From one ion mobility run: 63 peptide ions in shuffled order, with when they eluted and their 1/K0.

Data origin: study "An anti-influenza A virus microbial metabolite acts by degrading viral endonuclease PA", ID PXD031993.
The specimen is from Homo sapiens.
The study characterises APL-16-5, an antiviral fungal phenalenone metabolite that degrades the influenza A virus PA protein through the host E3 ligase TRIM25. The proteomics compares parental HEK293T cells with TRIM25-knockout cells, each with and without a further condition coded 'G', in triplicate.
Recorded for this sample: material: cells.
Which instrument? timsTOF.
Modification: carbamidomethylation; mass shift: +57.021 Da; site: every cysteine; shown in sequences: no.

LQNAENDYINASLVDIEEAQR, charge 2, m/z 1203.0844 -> 1/K0 1.297, RT 68.7 min
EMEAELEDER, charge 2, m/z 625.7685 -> 1/K0 0.931, RT 22.5 min
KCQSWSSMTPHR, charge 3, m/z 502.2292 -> 1/K0 0.802, RT 14.3 min
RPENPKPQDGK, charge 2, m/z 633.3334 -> 1/K0 0.920, RT 6.2 min
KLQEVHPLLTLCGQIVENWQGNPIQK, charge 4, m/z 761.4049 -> 1/K0 0.923, RT 68.4 min
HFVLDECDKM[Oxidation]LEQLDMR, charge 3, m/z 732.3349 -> 1/K0 0.941, RT 49.9 min
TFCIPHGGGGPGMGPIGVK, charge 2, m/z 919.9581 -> 1/K0 1.132, RT 49.5 min
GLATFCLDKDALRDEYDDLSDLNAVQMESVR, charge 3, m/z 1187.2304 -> 1/K0 1.160, RT 78.1 min
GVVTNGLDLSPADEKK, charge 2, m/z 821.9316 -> 1/K0 1.102, RT 36.2 min
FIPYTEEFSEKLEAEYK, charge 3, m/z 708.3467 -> 1/K0 0.972, RT 65.0 min
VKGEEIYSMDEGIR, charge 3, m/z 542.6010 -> 1/K0 0.830, RT 34.1 min
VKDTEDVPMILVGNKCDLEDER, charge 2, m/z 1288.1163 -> 1/K0 1.347, RT 50.0 min
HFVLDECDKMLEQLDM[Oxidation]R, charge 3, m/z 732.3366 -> 1/K0 0.991, RT 57.4 min
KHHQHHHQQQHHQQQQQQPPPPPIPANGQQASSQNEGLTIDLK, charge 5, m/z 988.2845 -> 1/K0 1.131, RT 29.1 min
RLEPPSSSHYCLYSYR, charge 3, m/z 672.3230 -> 1/K0 0.890, RT 33.5 min
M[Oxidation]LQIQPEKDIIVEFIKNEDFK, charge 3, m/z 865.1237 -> 1/K0 1.044, RT 78.7 min
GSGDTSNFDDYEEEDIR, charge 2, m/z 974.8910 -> 1/K0 1.121, RT 36.3 min
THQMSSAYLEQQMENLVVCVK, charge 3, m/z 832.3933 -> 1/K0 0.991, RT 73.2 min
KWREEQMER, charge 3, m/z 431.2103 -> 1/K0 0.761, RT 7.9 min
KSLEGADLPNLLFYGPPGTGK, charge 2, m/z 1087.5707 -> 1/K0 1.230, RT 72.4 min
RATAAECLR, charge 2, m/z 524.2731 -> 1/K0 0.881, RT 7.7 min
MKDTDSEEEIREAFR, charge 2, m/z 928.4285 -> 1/K0 1.179, RT 31.9 min
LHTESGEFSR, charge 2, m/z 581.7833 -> 1/K0 0.910, RT 10.1 min
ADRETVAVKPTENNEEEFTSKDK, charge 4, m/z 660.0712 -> 1/K0 0.946, RT 16.7 min
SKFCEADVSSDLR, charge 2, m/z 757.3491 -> 1/K0 1.024, RT 26.3 min
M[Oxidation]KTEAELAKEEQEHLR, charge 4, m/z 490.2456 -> 1/K0 0.787, RT 15.8 min
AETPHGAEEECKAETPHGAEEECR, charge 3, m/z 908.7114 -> 1/K0 1.038, RT 8.1 min
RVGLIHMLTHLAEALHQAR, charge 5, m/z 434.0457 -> 1/K0 0.795, RT 68.3 min
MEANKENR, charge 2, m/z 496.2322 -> 1/K0 0.820, RT 3.0 min
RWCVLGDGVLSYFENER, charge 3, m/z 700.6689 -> 1/K0 0.885, RT 78.6 min
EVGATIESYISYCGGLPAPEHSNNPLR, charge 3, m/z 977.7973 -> 1/K0 1.043, RT 66.8 min
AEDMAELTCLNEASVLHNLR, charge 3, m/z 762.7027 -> 1/K0 1.009, RT 67.7 min
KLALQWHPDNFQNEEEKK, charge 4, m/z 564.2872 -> 1/K0 0.861, RT 34.1 min
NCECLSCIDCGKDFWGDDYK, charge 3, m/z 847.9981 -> 1/K0 0.961, RT 53.4 min
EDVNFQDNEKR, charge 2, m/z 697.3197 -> 1/K0 0.977, RT 11.5 min
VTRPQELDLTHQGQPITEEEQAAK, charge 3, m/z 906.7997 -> 1/K0 1.018, RT 33.2 min
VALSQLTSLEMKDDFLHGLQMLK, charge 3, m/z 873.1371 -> 1/K0 1.112, RT 82.0 min
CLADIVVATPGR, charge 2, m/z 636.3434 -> 1/K0 0.935, RT 49.5 min
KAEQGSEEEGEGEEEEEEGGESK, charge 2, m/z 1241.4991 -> 1/K0 1.182, RT 7.5 min
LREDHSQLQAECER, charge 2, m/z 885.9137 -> 1/K0 1.094, RT 8.4 min
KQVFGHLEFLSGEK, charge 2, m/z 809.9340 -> 1/K0 1.067, RT 42.9 min
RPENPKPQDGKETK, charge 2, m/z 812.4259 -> 1/K0 1.041, RT 6.2 min
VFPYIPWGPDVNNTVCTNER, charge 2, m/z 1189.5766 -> 1/K0 1.299, RT 79.5 min
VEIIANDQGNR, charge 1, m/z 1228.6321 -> 1/K0 1.311, RT 19.8 min
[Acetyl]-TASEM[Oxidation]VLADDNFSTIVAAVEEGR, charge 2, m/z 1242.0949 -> 1/K0 1.331, RT 75.6 min
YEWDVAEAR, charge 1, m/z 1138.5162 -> 1/K0 1.227, RT 38.7 min
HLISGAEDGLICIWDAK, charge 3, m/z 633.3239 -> 1/K0 0.937, RT 68.7 min
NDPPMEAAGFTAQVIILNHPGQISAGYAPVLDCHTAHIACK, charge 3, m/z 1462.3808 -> 1/K0 1.269, RT 75.0 min
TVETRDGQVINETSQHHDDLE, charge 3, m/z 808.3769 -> 1/K0 0.973, RT 19.6 min
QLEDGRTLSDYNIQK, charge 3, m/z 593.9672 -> 1/K0 0.860, RT 29.7 min
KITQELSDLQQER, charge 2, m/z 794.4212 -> 1/K0 1.052, RT 28.6 min
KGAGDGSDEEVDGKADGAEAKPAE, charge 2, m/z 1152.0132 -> 1/K0 1.192, RT 8.3 min
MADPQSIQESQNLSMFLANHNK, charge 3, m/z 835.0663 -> 1/K0 1.051, RT 58.5 min
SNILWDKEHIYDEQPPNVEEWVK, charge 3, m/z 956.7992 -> 1/K0 1.022, RT 64.1 min
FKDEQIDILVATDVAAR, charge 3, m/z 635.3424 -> 1/K0 0.866, RT 61.7 min
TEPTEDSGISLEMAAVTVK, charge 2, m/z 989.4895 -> 1/K0 1.284, RT 62.3 min
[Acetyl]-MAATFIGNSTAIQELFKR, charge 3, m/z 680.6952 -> 1/K0 0.948, RT 75.3 min
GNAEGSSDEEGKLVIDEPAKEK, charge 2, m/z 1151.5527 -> 1/K0 1.292, RT 21.4 min
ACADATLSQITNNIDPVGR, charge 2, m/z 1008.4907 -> 1/K0 1.174, RT 61.9 min
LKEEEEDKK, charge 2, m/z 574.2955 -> 1/K0 0.881, RT 4.1 min
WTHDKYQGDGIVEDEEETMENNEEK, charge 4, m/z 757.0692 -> 1/K0 0.993, RT 36.6 min
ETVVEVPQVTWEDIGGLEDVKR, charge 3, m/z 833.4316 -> 1/K0 1.057, RT 75.9 min
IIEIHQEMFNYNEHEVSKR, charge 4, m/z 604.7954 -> 1/K0 0.835, RT 37.4 min